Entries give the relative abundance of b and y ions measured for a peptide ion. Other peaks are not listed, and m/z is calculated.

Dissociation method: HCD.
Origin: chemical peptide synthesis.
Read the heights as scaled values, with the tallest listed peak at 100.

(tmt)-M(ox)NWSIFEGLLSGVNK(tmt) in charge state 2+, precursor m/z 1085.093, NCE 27
376.276 72 y1+
377.206 43 b1+
490.319 73 y2+
491.249 27 b2+
589.387 16 y3+
646.409 65 y4+
677.328 31 b3+
733.441 93 y5+
764.360 37 b4+
846.525 51 y6+
877.444 52 b5+
1016.630 100 y8+
1024.512 20 b6+
1145.673 22 y9+
1153.555 38 b7+
1292.741 47 y10+
1323.661 19 b9+
1405.825 16 y11+
1436.745 25 b10+
1492.857 17 y12+

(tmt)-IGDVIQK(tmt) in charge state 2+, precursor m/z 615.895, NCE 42
343.254 20 b1+
376.276 31 y1+
400.276 8 b2+
504.334 34 y2+
515.303 100 b3+
614.371 31 b4+
617.418 16 y3+
716.487 18 y4+
727.455 18 b5+
831.514 3 y5+
855.514 7 b6+
888.535 13 y6+

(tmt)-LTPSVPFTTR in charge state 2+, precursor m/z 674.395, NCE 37
175.119 54 y1+
276.167 7 y2+
343.254 100 b1+
377.214 3 y3+
444.302 62 b2+
524.283 2 y4+
621.336 30 y5+
628.387 38 b4+
720.404 6 y6+
727.455 85 b5+
807.436 7 y7+
904.489 99 y8+
971.576 9 b7+
1005.536 55 y9+
1072.624 4 b8+

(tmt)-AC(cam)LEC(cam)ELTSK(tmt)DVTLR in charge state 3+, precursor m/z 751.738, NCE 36
175.119 78 y1+
288.203 8 y2+
301.207 28 b1+
389.251 10 y3+
461.238 32 b2+
480.806 3 y6++
488.319 100 y4+
524.322 7 y7++
574.322 25 b3+
574.845 10 y8++
603.346 11 y5+
631.388 32 y9++
695.909 5 y10++
703.365 52 b4+
775.924 22 y11++
825.933 9 b10++
840.445 12 y12++
863.395 16 b5+
883.447 100 b11++
896.987 11 y13++
932.981 16 b12++
960.604 4 y6+
977.003 28 y14++
983.505 21 b13++
992.438 44 b6+
1040.047 35 b14++
1105.522 13 b7+
1148.684 22 y8+
1206.570 7 b8+
1261.768 9 y9+
1293.602 2 b9+
1390.810 4 y10+
1550.841 6 y11+
1679.884 4 y12+

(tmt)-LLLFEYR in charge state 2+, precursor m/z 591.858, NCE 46
175.119 78 y1+
338.182 87 y2+
343.254 79 b1+
456.338 100 b2+
467.225 4 y3+
569.422 76 b3+
614.293 7 y4+
716.491 20 b4+
727.377 7 y5+
840.461 12 y6+
845.533 7 b5+

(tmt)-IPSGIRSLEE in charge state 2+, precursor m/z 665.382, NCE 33
277.103 2 y2+
343.254 94 b1+
427.276 8 b6++
470.793 3 b7++
494.259 3 y9++
527.339 4 b3+
584.361 3 b4+
591.856 24 b9++
697.445 5 b5+
890.458 3 y8+
987.511 100 y9+

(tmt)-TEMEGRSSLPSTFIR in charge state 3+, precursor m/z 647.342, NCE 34
175.119 100 y1+
288.203 8 y2+
331.218 12 b1+
360.706 9 y6++
435.271 5 y3+
460.260 33 b2+
467.237 16 b6++
510.753 3 b7++
536.319 8 y4+
554.269 10 b8++
582.330 3 y10++
591.301 27 b3+
610.841 78 y11++
623.351 14 y5+
659.337 4 b10++
702.853 21 b11++
720.404 89 y6+
740.882 16 y13++
753.377 45 b12++
777.365 11 b5+
805.404 14 y14++
826.911 25 b13++
833.488 15 y7+
883.453 21 b14++
920.520 18 y8+
1007.552 35 y9+
1220.614 3 b9+

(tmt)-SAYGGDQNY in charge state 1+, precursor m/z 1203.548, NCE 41
182.081 2 y1+
317.202 100 b1+
388.239 77 b2+
551.303 30 b3+
608.324 18 b4+
665.346 9 b5+
780.373 40 b6+
908.431 4 b7+
1022.474 1 b8+